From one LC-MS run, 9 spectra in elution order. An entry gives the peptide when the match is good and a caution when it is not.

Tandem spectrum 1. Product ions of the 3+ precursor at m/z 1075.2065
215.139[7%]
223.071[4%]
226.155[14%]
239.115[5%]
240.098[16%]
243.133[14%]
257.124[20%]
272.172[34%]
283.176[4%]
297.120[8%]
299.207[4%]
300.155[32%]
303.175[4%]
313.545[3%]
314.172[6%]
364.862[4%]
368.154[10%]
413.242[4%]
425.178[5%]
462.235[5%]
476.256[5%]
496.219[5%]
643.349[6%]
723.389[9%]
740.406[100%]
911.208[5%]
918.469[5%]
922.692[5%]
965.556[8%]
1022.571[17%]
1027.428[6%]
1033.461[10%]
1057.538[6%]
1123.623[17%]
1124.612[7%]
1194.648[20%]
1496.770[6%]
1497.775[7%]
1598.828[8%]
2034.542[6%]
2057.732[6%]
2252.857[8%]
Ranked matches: {"VAELEGQQQQQQQQTSGSAATGPKPPAATQR selected as M+3": "80%", "none of these": "20%"}
Assignments: 215.139: EL-CO internal, 226.155: PK internal, 243.133: EL internal, 257.124: QQ internal, 283.176: GPK internal, 300.155: b3, 303.175: y2, 314.172: AEL internal, 413.242: b4, 643.349: y6, 723.389: y7-NH3, 740.406: y7, 918.469: y19-H2O^2, 965.556: y9, 1022.571: y10, 1123.623: y11, 1194.648: y12, 1496.770: y16, 1497.775: y16 13C

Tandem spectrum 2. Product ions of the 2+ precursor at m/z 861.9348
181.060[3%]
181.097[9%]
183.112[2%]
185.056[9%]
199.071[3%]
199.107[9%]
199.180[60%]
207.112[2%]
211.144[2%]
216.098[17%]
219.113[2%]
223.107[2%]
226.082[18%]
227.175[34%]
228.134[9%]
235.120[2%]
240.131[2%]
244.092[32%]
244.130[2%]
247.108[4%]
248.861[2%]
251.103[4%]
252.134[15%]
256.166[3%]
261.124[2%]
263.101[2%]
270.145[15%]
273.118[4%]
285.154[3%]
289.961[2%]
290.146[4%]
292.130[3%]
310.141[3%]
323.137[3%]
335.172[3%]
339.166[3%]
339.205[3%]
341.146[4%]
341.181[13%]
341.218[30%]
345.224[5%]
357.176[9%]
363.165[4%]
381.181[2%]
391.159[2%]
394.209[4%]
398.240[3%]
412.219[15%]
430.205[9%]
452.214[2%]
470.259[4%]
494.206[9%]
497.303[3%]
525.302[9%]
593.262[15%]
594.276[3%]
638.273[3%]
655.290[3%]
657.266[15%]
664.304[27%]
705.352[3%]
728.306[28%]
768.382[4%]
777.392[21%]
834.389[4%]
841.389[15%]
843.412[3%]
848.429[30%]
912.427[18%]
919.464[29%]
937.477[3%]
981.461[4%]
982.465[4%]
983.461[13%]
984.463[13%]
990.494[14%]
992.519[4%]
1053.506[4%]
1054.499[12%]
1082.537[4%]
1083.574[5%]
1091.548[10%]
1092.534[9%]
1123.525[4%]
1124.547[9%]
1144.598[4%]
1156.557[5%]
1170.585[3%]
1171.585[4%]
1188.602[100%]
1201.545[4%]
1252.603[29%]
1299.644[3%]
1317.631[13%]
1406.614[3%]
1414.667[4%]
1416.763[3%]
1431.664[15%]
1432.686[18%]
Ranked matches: {"IINEPTAAAIAYGM[Oxidation]DR selected as M+1": "99%"}
Modified residues: oxidation on M14
Taxon: Leishmania mexicana
Assignments: 199.180: a2, 227.175: b2, 244.130: TAA internal, 252.134: PTA-H2O internal, 256.166: AAI internal, 270.145: PTA internal, 273.118: y2-NH3, 290.146: y2, 292.130: AYG internal, 323.137: NEP-H2O internal, 339.166: INE-H2O internal, 341.146: NEP internal, 341.181: PTAA internal, 341.218: b3, 357.176: INE internal, 412.219: PTAAA internal, 430.205: y4-CH4SO, 470.259: b4, 494.206: y4, 525.302: PTAAAI internal, 657.266: y5, 664.304: y6-CH4SO, 728.306: y6, 777.392: y7-CH4SO, 841.389: y7, 848.429: y8-CH4SO, 912.427: y8, 919.464: y9-CH4SO, 983.461: y9, 984.463: y9 13C, 990.494: y10-CH4SO, 1054.499: y10, 1091.548: y11-CH4SO, 1188.602: y12-CH4SO, 1252.603: y12

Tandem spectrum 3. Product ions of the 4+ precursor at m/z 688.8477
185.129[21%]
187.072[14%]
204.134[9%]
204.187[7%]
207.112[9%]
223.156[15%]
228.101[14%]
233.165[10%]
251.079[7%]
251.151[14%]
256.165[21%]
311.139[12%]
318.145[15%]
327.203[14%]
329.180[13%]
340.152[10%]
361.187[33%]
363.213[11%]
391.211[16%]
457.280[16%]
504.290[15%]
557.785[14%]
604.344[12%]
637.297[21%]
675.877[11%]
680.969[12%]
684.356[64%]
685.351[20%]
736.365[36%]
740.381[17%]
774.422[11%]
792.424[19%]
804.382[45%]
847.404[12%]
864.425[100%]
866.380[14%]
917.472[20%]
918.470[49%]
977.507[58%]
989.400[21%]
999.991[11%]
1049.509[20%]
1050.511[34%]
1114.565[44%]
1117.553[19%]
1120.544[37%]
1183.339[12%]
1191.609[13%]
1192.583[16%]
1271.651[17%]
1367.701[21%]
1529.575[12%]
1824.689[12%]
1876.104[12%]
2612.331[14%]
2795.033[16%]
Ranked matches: {"KSQIFSTYADNQPGVHIQVFEGER selected as M+2": "85%", "none of these": "15%"}
Modified residues: none
Taxon: Leishmania mexicana
Assignments: 329.180: SQI internal, 361.187: y3, 391.211: PGVH internal, 457.280: b4, 504.290: PGVHI internal, 557.785: y9^2, 604.344: b5, 637.297: y5, 684.356: y12^2, 736.365: y6, 774.422: b7-H2O, 792.424: b7, 847.404: y7-NH3, 864.425: y7, 977.507: y8, 1114.565: y9, 1367.701: y12

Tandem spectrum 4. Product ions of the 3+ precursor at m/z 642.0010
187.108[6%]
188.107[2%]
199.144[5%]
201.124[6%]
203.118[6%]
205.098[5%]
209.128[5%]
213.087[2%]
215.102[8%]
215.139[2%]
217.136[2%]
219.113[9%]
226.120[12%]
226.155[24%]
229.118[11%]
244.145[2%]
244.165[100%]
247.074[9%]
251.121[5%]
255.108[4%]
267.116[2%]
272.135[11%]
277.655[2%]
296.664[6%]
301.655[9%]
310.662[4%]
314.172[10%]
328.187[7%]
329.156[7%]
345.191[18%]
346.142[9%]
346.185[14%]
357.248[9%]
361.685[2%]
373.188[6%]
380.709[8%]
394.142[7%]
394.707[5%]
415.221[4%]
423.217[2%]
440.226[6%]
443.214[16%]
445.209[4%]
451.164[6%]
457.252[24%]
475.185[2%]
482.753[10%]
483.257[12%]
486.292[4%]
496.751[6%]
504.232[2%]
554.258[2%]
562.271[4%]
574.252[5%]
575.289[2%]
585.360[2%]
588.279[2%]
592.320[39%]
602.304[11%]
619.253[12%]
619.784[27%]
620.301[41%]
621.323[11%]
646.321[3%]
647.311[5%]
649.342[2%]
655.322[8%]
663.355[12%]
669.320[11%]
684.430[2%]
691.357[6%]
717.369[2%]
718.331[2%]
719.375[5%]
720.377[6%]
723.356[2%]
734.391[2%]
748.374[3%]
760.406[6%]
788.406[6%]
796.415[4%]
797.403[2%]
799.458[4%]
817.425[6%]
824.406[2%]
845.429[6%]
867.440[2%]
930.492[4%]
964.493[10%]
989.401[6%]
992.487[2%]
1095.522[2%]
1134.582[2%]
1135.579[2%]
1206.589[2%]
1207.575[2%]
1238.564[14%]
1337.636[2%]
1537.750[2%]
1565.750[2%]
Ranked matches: {"RDGKYPAGFMDVVEIPK selected as M+2": "99%"}
Modified residues: none
Assignments: 226.120: PAG internal, 226.155: y2-H2O, 244.165: y2, 255.108: b2-NH3, 272.135: b2, 301.655: b5-H2O^2, 310.662: b5^2, 314.172: DVV internal, 328.187: VVE internal, 329.156: b3, 346.142: MDV internal, 357.248: y3, 373.188: PAGF internal, 394.142: FMD internal, 394.707: b7^2, 423.217: b8^2, 440.226: b4-NH3, 443.214: DVVE internal, 445.209: MDVV internal, 451.164: GFMD internal, 457.252: b4, 486.292: y4, 496.751: b9^2, 562.271: b10^2, 585.360: y5, 602.304: b5-H2O, 619.253: PAGFMD internal, 619.784: b11^2, 669.320: b12^2, 684.430: y6, 717.369: b6, 760.406: a7, 788.406: b7, 799.458: y7, 817.425: y15-NH3^2, 845.429: b8, 930.492: y8, 992.487: b9, 1134.582: y10, 1135.579: y10 13C, 1238.564: b11, 1337.636: b12, 1537.750: a14, 1565.750: b14

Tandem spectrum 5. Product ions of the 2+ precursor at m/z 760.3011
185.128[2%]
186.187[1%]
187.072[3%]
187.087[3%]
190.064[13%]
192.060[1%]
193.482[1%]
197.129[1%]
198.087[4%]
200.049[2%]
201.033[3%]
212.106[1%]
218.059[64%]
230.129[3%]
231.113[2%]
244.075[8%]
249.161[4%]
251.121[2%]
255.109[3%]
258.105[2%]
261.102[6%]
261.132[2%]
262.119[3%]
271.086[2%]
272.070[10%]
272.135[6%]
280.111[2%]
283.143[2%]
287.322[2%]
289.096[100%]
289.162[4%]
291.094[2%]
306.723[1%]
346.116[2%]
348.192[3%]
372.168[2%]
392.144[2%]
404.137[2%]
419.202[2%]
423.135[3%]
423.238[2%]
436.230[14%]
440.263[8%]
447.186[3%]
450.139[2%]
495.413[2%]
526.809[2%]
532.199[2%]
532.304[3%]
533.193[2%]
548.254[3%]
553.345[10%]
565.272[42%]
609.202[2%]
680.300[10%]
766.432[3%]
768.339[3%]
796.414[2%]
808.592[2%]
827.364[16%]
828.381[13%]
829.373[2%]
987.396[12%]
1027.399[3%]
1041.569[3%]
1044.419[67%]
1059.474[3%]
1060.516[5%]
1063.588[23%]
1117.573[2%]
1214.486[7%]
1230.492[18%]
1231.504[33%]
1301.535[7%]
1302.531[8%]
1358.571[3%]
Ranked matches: {"C[Carbamidomethyl]GAWGC[Carbamidomethyl]FDEFNR selected as M+1": "99%"}
Modified residues: carbamidomethylation on C1 and carbamidomethylation on C6
Assignments: 190.064: a2, 200.049: b2-H2O, 218.059: b2, 261.102: a3, 262.119: FN internal, 271.086: b3-H2O, 272.135: y2-NH3, 289.096: b3, 289.162: y2, 372.168: GAWG internal, 392.144: FDE internal, 404.137: WGC[Carbamidomethyl] internal, 419.202: y3-NH3, 423.135: C[Carbamidomethyl]FD internal, 436.230: y3, 532.199: b5, 565.272: y4, 680.300: y5, 827.364: y6, 987.396: y7, 1027.399: y8-NH3, 1044.419: y8, 1230.492: y9, 1231.504: y9 13C, 1301.535: y10, 1302.531: y10 13C

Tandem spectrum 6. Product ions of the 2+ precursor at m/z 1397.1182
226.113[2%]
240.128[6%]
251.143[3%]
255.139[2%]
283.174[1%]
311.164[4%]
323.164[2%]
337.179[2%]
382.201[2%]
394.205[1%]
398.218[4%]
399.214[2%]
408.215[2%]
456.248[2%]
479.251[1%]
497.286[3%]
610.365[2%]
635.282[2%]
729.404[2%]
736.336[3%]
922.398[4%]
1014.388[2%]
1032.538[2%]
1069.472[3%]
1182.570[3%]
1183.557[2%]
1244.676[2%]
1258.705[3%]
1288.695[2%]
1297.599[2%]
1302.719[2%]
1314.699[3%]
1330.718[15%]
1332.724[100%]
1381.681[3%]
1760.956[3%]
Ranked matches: {"ATAPAPAAAAEDDDDIDLFGETTEEEK selected as M+1": "60%", "none of these": "40%"}
Assignments: 394.205: b5-H2O, 635.282: y5, 736.336: y6, 922.398: y8, 1069.472: y9, 1182.570: y10, 1297.599: y11

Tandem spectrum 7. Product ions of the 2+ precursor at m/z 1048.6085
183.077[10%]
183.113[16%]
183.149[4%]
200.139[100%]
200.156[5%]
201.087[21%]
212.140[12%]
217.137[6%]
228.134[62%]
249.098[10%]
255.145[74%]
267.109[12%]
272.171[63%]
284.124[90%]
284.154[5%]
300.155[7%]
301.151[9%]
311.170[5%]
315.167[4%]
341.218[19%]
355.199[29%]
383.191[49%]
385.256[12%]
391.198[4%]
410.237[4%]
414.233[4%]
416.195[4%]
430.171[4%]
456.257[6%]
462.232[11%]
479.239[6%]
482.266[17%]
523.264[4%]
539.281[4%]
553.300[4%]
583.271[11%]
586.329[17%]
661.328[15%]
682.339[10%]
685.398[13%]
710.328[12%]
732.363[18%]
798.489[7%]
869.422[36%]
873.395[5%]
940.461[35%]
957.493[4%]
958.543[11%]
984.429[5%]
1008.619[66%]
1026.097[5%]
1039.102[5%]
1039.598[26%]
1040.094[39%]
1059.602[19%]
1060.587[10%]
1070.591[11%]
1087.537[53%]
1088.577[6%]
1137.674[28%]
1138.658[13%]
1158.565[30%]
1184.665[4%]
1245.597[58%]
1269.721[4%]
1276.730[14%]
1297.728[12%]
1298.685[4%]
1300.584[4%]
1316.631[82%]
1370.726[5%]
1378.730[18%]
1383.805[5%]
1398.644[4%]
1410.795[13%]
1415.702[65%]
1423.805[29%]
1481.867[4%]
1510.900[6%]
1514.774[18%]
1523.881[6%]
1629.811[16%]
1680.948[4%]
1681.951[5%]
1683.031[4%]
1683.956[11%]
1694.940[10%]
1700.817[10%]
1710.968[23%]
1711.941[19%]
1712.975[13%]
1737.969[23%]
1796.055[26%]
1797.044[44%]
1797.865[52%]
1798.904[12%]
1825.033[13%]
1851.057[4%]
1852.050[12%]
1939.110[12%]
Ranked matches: {"NILGGTVFREPIIVSNIPR selected as M+1": "99%"}
Modified residues: none
Taxon: Leishmania mexicana
Assignments: 200.139: a2, 228.134: b2, 255.145: y2-NH3, 272.171: y2, 301.151: VSN internal, 315.167: SNI internal, 341.218: b3, 385.256: y3, 414.233: IVSN internal, 482.266: y4-NH3, 539.281: b6-NH3, 586.329: y5, 685.398: y6, 798.489: y7, 958.543: b9, 1008.619: y9, 1039.102: precursor-H2O^2, 1039.598: precursor-NH3^2, 1040.094: precursor-NH3^2 13C, 1137.674: y10, 1276.730: y11-NH3, 1297.728: b12, 1410.795: b13, 1423.805: y12-NH3, 1680.948: y15-NH3, 1681.951: y15-NH3 13C, 1710.968: b16, 1737.969: y16-NH3, 1851.057: y17-NH3, 1852.050: y17-NH3 13C

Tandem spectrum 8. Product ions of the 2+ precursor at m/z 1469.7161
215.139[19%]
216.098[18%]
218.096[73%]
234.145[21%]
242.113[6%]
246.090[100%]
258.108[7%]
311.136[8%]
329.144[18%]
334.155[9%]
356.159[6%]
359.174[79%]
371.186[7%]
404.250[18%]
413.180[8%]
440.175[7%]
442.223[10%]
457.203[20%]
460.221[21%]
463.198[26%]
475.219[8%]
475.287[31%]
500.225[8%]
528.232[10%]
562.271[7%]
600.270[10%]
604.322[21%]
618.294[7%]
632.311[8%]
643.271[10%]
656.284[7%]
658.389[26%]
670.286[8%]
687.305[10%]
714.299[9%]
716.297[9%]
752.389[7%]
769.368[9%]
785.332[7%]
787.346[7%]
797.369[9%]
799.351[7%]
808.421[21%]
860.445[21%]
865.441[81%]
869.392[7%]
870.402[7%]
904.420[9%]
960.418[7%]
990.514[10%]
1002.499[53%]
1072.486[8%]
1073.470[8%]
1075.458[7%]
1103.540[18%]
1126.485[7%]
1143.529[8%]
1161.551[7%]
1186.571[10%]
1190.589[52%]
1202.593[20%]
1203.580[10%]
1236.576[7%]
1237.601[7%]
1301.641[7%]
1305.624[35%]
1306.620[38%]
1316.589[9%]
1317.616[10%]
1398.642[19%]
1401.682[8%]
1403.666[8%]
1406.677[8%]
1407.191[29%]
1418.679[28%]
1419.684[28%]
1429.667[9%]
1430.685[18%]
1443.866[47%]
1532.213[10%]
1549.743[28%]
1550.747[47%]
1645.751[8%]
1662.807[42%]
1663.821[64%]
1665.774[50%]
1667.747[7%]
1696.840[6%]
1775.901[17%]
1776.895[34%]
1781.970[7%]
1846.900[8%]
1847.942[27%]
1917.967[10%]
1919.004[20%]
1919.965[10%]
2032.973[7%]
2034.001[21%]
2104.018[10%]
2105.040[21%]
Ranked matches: {"NMITGTSQADAAILMIDSTHGGFEAGISK selected as M+2": "99%"}
Modified residues: none
Assignments: 215.139: IT internal, 216.098: SQ internal, 218.096: a2, 234.145: y2, 246.090: b2, 258.108: ADA internal, 329.144: ADAA internal, 359.174: b3, 404.250: y4, 460.221: b4, 475.287: y5, 500.225: b5-NH3, 600.270: b6-H2O, 604.322: y6, 618.294: b6, 687.305: b7-H2O, 808.421: y8, 865.441: y9, 904.420: b9, 1002.499: y10, 1072.486: b11-H2O, 1073.470: b11-NH3, 1103.540: y11, 1190.589: y12, 1305.624: y13, 1306.620: y13 13C, 1401.682: y14-NH3, 1418.679: y14, 1419.684: y14 13C, 1549.743: y15, 1550.747: y15 13C, 1662.807: y16, 1663.821: y16 13C, 1775.901: y17, 1776.895: y17 13C, 1917.967: y19, 2032.973: y20, 2104.018: y21

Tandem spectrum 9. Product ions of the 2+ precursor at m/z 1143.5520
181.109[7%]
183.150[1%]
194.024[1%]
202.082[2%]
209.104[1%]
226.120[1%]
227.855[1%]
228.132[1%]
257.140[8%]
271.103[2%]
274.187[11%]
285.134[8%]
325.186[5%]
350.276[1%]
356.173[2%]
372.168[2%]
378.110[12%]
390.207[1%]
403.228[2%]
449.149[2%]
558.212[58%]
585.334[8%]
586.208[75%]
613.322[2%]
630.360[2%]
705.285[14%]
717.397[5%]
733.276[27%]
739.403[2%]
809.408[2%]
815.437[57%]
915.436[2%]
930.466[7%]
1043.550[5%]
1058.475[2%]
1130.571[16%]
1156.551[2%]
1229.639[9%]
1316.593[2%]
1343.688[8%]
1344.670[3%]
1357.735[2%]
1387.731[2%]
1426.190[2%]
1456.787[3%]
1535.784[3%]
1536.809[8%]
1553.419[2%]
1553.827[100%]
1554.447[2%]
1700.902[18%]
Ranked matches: {"C[Pyro-carbamidomethyl]AYAHFPINVSLDGQNIEVR": "70%", "none of these": "30%"}
Assignments: 181.109: AH-CO internal, 209.104: AH internal, 228.132: IN internal, 257.140: HF-CO internal, 274.187: y2, 285.134: HF internal, 325.186: PIN internal, 356.173: AHF internal, 372.168: YAH internal, 378.110: b3, 403.228: y3, 449.149: b4, 558.212: a5, 586.208: b5, 613.322: y5-NH3, 630.360: y5, 705.285: a6, 733.276: b6, 815.437: y7, 930.466: y8, 1043.550: y9, 1130.571: y10, 1229.639: y11, 1343.688: y12, 1456.787: y13, 1536.809: y14-NH3, 1553.827: y14, 1700.902: y15

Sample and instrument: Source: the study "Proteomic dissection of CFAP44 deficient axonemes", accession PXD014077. Sample organism: Leishmania mexicana MHOM/GT/2001/U1103. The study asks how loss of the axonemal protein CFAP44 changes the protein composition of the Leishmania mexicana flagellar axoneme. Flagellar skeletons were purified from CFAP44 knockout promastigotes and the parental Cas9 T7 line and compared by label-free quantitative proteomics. Recorded for this sample: strain: MHOM/GT/2001/U1103 Cas9 T7; material: flagellar skeletons (axonemes) of promastigotes; genotype: parental (Cas9 T7); extract: detergent- and salt-insoluble flagellar skeleton fraction. Protease for the digest: trypsin. Instrument: Q Exactive (fragmentation by HCD).